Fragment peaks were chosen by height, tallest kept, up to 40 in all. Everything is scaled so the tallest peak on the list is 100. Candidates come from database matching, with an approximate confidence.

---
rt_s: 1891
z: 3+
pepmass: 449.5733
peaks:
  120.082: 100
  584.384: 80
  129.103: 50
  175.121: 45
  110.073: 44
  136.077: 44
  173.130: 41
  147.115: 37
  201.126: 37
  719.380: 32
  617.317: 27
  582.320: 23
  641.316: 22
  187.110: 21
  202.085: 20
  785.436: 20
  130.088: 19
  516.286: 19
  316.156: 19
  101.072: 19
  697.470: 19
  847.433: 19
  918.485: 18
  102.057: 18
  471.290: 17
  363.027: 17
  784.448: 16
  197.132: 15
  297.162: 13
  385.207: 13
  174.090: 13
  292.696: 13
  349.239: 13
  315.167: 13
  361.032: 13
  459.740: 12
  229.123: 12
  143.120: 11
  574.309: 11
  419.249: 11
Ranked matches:
* ISDLAQHYLMR, probability 0.99
Modified residues: none
Calculated monoisotopic mass: 1345.6813 Da
Matched intensity: 41%
Cleavages seen: 9 of 10
From protein: T-complex protein 1 subunit gamma (CCT3, P49368)
Observed mass: 1345.698 Da
Order not fixed by the main ion series: L9-M10
Marked peaks:
imm Q: 101.072
imm H: 110.073
imm Y: 136.077
a2: 173.130
y1: 175.121
b2: 201.126
b3: 316.156
y3: 419.249
y7++: 459.740
y8++: 516.286
y4: 582.320
y10++: 617.317
y5: 719.380
y6: 847.433
y7: 918.485

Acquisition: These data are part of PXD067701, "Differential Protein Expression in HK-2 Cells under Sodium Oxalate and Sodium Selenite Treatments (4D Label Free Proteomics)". The sample derives from Homo sapiens. Sample conditions: strain: HK-2; material: cells. Digestion enzyme: trypsin. The spectra come from Q Exactive, and fragmentation was by HCD.